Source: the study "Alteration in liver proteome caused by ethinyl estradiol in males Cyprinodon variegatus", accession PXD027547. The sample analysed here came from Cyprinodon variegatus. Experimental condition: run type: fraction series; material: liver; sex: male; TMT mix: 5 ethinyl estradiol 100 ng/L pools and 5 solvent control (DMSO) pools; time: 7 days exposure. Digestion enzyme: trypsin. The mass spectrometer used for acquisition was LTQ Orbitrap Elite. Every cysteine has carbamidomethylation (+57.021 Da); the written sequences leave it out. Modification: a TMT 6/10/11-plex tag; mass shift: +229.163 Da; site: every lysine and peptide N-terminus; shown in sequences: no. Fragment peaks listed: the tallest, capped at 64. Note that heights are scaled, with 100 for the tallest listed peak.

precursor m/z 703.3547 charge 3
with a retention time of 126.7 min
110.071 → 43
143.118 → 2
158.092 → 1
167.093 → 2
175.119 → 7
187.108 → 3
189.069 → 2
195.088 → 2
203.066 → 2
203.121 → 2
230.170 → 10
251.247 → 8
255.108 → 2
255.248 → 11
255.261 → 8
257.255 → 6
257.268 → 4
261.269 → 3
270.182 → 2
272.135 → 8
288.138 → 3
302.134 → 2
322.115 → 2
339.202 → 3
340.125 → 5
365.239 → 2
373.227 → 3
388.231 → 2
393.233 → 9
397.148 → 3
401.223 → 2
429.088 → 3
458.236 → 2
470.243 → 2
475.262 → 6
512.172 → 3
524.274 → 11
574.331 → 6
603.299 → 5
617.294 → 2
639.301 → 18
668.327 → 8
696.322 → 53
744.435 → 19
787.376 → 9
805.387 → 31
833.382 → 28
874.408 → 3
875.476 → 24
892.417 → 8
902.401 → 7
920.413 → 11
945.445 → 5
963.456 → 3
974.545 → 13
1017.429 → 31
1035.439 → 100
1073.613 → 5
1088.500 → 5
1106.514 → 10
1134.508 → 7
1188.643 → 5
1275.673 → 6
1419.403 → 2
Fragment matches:
imm(H) 110.071
y1-17 158.092
internal GH-28 167.093
y1 175.119
internal VS 187.108
internal MG 189.069
internal GH 195.088
internal SD 203.066
tag ion 230.170
internal GLV 270.182
y2-17 272.135
internal VMG 288.138
internal SDV 302.134
internal HSD-18 322.115
internal HSD 340.125
a1 365.239
y3 388.231
b1 393.233
internal N(+0.98)GHS 397.148
internal VMGL 401.223
y4-17 458.236
y4 475.262
b2 524.274
y5 574.331
b9^2 617.294
b3 639.301
a4 668.327
b4 696.322
y7 744.435
a5 805.387
b5 833.382
y8 875.476
a6 892.417
b6-18 902.401
b6 920.413
y9 974.545
b7-18 1017.429
b7 1035.439
y10 1073.613
a8 1106.514
b8 1134.508
y11 1188.643
y12 1275.673
Peptide: YMN(+0.98)GHSDVVMGLVSVNR
Probability correct: 99%
PTMs: deamidation on N3
Monoisotopic mass: 2107.0393 Da
Error: +1.4 ppm
Intensity explained: 85%
Protein match: Cystathionine gamma-lyase (A0A3Q2CUV2)
Position in protein: 219-235
Organism: Cyprinodon variegatus
Neutral mass: 2107.042 Da
Stretches of unproven order: G11-L12, V15-N16